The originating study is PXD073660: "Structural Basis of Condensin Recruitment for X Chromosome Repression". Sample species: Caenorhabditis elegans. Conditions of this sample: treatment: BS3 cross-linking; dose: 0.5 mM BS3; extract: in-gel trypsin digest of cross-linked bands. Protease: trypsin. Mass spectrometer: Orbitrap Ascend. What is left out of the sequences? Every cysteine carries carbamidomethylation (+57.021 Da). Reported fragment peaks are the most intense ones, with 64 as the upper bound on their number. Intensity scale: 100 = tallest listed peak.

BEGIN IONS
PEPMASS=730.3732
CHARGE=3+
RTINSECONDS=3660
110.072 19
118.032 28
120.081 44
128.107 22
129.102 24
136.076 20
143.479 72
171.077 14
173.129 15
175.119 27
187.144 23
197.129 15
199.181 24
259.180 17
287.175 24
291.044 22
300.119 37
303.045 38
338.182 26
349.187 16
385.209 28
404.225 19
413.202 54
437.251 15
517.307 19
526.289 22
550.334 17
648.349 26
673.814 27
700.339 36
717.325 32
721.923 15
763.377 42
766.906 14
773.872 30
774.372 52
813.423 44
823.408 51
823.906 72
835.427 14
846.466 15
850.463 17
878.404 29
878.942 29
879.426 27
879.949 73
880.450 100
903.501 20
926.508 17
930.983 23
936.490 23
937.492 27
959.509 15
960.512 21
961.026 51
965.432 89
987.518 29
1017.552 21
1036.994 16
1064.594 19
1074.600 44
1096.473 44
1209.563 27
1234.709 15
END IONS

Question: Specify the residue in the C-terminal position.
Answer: Arginine [R].

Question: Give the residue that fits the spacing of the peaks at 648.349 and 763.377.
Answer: Spacing 115.028 -> aspartate (D), residue mass 115.027.

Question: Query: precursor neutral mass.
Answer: Computed: 2188.098 Da. Method: (m/z − 1.00728) × 3.

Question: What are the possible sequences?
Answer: ESTILVLSHLMSN(+0.98)DMIQTR
Chance of being right: 0.90
Alternative assignments: none

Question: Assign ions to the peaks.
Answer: 175.119 [y1] | 404.225 [y3] | 517.307 [y4] | 648.349 [y5] | 763.377 [y6] | 878.404 [y7] | 965.432 [y8] | 1096.473 [y9] | 1209.563 [y10] | 673.814 [y11(2+)] | 717.325 [y12(2+)] | 773.872 [y13(2+)] | 823.408 [y14(2+)] | 879.949 [y15(2+)] | 936.490 [y16(2+)] | 300.119 [b3-18] | 413.202 [b4-18] | 526.289 [b5-18] | 338.182 [int LSH] | 437.251 [int VLSH] | 110.072 [imm(H)] | 774.372 [y13(2+) iso1] | 823.906 [y14(2+) iso1] | 880.450 [y15(2+) iso1]

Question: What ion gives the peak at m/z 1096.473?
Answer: The peak at m/z 1096.473 is y9: the last 9 residues (MSNDMIQTR), charge 1+.